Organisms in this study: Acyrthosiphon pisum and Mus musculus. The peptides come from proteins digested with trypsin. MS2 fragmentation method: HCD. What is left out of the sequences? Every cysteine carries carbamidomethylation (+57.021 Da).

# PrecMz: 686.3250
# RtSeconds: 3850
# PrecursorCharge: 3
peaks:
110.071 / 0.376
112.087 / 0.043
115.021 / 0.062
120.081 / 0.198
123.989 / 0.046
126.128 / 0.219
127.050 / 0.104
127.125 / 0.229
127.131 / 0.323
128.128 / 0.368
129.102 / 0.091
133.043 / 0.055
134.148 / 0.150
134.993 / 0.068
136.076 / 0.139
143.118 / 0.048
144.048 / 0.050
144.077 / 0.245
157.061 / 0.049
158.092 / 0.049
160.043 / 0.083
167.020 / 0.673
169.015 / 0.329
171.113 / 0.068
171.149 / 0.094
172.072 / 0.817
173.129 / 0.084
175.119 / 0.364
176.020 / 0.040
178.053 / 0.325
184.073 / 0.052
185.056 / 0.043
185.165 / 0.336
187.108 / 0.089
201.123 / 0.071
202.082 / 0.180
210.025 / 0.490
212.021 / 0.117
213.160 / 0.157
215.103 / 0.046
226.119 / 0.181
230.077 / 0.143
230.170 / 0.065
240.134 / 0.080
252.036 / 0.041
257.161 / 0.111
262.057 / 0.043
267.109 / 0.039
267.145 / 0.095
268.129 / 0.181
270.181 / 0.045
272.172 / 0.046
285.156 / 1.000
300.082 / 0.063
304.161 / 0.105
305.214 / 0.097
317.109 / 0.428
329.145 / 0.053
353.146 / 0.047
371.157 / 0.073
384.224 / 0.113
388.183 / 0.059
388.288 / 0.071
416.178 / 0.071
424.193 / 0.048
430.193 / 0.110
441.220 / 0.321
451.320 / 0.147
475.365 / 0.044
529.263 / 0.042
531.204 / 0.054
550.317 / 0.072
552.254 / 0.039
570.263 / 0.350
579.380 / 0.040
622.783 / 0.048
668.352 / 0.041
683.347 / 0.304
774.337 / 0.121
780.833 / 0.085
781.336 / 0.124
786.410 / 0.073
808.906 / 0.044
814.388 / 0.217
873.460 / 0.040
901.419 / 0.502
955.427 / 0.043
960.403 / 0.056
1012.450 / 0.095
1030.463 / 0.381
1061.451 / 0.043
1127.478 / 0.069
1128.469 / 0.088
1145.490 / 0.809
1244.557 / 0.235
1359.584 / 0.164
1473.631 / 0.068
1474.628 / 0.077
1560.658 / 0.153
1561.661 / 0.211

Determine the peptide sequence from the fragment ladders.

The precursor at m/z 686.3250, charge 3+, has a neutral mass of 2055.953 Da.

y ions in order from the C-terminus, measured from water plus a proton (19.018):
y1 175.119: +156.101 = R
y2 304.161: +129.042 = E
y3 441.220: +137.059 = H
y4 570.263: +129.043 = E
y5 683.347: +113.084 = L/I
y6 814.388: +131.041 = M
y7 901.419: +87.031 = S
y8 1030.463: +129.044 = E
y9 1145.490: +115.027 = D
y10 1244.557: +99.067 = V
y11 1359.584: +115.027 = D
y12 1473.631: +114.047 = N
y13 1560.658: +87.027 = S
Last y -> MH+ (whole peptide): 496.30 = a gap, not read here

The b series goes from the N-terminus, and its starting value is a proton (1.007):
b2 172.072: +171.065 = possibly G + N (order not shown)
b3 285.156: +113.084 = L/I
b4 384.224: +99.068 = V

The complement of y 1560.658 lies 113.09 from b 384.224: L/I

From these steps alone: <171.065>LVLSNDVDESMLEHER. Read L as L or I.

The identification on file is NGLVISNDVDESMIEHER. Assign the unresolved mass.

NG weighs 171.064, for the gap of 171.065.
Total: 2055.953 Da calculated, 2055.953 Da from the precursor.

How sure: near certain
Marked peaks: 175.119 (y(1)) | 304.161 (y(2)) | 441.220 (y(3)) | 570.263 (y(4)) | 683.347 (y(5)) | 814.388 (y(6)) | 901.419 (y(7)) | 1030.463 (y(8)) | 1145.490 (y(9)) | 1244.557 (y(10)) | 622.783 (y(10)(2+)) | 1359.584 (y(11)) | 1473.631 (y(12)) | 1560.658 (y(13)) | 780.833 (y(13)(2+)) | 172.072 (b(2)) | 285.156 (b(3)) | 384.224 (b(4)) | 158.092 (y(1)-NH3) | 424.193 (y(3)-NH3) | 552.254 (y(4)-H2O) | 1012.450 (y(8)-H2O) | 1127.478 (y(9)-H2O) | 1128.469 (y(9)-NH3) | 267.145 (b(3)-H2O) | 268.129 (b(3)-NH3) | 144.077 (a(2)) | 257.161 (a(3)) | 143.118 (internal-GL-CO) | 171.113 (internal-GL) | 173.129 (internal-IS-CO) | 184.073 (internal-SN-H2O) | 185.165 (internal-LV-CO) | 187.108 (internal-DV-CO) | 201.123 (internal-IS) | 202.082 (internal-SN) | 213.160 (internal-LV) | 215.103 (internal-DV) | 230.077 (internal-ND) | 267.109 (internal-EH) | 270.181 (internal-GLV) | 317.109 (internal-SND) | 329.145 (internal-NDV) | 416.178 (internal-SNDV) | 430.193 (internal-ISND) | 110.071 (Imm-H) | 112.087 (Imm-R-NH3) | 781.336 (y(13)(2+) iso1) | 1474.628 (y(12) iso1) | 1561.661 (y(13) iso1)